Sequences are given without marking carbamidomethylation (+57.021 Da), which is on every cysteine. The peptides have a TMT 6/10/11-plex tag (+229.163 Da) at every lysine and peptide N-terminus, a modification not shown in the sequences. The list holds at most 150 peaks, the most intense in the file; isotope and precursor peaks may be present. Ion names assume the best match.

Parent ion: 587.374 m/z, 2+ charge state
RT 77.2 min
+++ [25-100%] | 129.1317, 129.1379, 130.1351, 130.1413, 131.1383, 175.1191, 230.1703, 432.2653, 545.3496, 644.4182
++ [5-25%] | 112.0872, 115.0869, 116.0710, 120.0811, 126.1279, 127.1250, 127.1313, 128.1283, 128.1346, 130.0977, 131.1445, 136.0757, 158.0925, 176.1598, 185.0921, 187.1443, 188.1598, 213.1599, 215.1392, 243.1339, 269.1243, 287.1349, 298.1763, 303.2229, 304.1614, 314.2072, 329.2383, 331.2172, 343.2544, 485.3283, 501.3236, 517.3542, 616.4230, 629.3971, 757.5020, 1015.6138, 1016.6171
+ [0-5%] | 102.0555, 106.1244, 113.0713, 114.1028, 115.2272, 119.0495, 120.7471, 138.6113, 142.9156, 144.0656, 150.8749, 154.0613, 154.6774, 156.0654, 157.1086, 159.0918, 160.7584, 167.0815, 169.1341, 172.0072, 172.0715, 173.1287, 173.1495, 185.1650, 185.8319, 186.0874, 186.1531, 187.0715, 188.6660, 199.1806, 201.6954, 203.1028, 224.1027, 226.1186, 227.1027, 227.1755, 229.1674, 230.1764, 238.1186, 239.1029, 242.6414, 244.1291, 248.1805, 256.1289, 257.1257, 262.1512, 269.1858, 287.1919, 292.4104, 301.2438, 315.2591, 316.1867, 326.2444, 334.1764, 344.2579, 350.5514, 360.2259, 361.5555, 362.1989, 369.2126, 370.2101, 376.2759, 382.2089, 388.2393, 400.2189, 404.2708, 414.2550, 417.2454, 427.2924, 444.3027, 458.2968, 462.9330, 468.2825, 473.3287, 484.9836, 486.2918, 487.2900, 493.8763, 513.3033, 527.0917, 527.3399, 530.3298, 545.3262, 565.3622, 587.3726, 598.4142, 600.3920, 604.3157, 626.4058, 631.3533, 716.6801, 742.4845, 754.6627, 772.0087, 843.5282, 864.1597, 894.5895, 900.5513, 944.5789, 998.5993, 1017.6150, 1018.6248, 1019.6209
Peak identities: [(175.1191, "y(1) +R"), (304.1614, "y(2) +E"), (417.2454, "y(3) +L"), (530.3298, "y(4) +I"), (629.3971, "y(5) +V"), (742.4845, "y(6) +L"), (843.5282, "y(7) +T"), (331.2172, "b(1) +T"), (432.2653, "b(2) +T"), (545.3496, "b(3) +L"), (644.4182, "b(4) +V"), (757.5020, "b(5) +I"), (157.1086, "y(1)-H2O"), (158.0925, "y(1)-NH3"), (287.1349, "y(2)-NH3"), (400.2189, "y(3)-NH3"), (513.3033, "y(4)-NH3"), (414.2550, "b(2)-H2O"), (527.3399, "b(3)-H2O"), (626.4058, "b(4)-H2O"), (303.2229, "a(1)"), (404.2708, "a(2)"), (517.3542, "a(3)"), (616.4230, "a(4)"), (587.3726, "p++"), (185.1650, "int LV-CO"), (187.1443, "int TL-CO"), (199.1806, "int IL-CO"), (213.1599, "int LV"), (215.1392, "int TL"), (227.1755, "int IL"), (243.1339, "int LE"), (314.2072, "int TLV"), (326.2444, "int LVI"), (427.2924, "int TLVI"), (102.0555, "immonium E"), (112.0872, "immonium R-NH3"), (230.1703, "whole tag"), (126.1279, "tag reporter"), (127.1250, "tag reporter"), (127.1313, "tag reporter"), (128.1283, "tag reporter"), (128.1346, "tag reporter"), (129.1317, "tag reporter"), (129.1379, "tag reporter"), (130.1351, "tag reporter"), (130.1413, "tag reporter"), (131.1383, "tag reporter"), (131.1445, "tag reporter")]
Best hit: TTLVILER
ID confidence: 0.99
PTMs: only the fixed ones
Molecular formula: C50[13C]4H97N12[15N]O15
Cleavages seen: 7 of 7
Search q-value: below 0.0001
Observed mass: 1172.733 Da
Residues whose order the peaks leave open: none

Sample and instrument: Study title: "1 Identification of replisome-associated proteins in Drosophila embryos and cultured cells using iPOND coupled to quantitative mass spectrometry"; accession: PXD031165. Source species: Drosophila melanogaster. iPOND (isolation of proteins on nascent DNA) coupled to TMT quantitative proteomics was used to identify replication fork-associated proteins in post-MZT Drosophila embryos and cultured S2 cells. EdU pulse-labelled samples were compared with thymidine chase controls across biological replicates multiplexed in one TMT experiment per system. EdU pulse (about 10 min) or thymidine chase (30 min), formaldehyde fixation, click biotinylation, streptavidin capture; trypsin digestion, TMT10plex labelling, MudPIT LC-MS/MS on Exploris 480 (embryos) or Q Exactive HF (S2 cells), Proteome Discoverer search results. Proteins were subjected to digestion with trypsin. The spectra were recorded with HCD fragmentation.